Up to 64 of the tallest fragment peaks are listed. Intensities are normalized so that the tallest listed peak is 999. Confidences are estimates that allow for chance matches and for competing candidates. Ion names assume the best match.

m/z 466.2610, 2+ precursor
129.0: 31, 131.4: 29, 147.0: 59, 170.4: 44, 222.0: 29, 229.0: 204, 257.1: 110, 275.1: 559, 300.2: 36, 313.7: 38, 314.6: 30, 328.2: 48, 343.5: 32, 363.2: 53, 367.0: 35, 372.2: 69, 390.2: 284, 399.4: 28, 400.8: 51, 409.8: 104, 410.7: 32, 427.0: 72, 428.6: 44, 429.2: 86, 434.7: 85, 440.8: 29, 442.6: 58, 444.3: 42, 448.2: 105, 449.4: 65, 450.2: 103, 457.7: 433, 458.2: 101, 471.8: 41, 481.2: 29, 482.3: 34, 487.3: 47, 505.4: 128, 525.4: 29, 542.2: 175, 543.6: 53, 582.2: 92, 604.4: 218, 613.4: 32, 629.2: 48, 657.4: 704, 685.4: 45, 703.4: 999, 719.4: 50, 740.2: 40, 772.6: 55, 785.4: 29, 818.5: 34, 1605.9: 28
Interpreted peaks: {"y1+": 147.0, "y2+": 275.1, "y3+": 390.2, "y4+": 505.4, "y5+": 604.4, "y6+": 703.4, "y7+": 818.5, "y7++": 409.8, "b2+": 229.0, "b3+": 328.2, "b4+": 427.0, "b5+": 542.2, "b6+": 657.4, "b7+": 785.4, "y1-H2O+": 129.0, "y2-H2O+": 257.1, "y3-H2O+": 372.2, "y4-H2O+": 487.3, "y6-H2O+": 685.4, "y7-H2O++": 400.8, "a3+": 300.2, "prec-H2O++": 457.7, "prec-NH3++": 458.2}
Best candidate: IDVVDDKK
Match probability: 99%
Other possibilities: none close
Mods: none
Molecular formula: C40H70N10O15
Mass error: +5.6 ppm
Share of listed intensity explained: 75%
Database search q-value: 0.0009
Protein's organism: Desulfonema magnum
Precursor neutral mass: 930.507 Da
Order not shown by the fragments: none

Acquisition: Taxon: Desulfonema magnum str. Montpellier. Cell pellets lysed in urea/thiourea buffer, reduced, alkylated, in-solution trypsin digest (1 µg); nanoLC trap-column with 25 cm C18 column, 240 min gradient; captive spray ESI, amaZon speed ETD ion trap, positive mode, top-20 MS/MS. Recorded for this sample: material: cells; medium: 4-hydroxybenzoate; extract: whole-cell lysate, in-solution tryptic digest (shotgun). Protein cleavage by trypsin. Instrument = Bruker Daltonics amaZon series. Fragment m/z values are accurate only to about 0.5.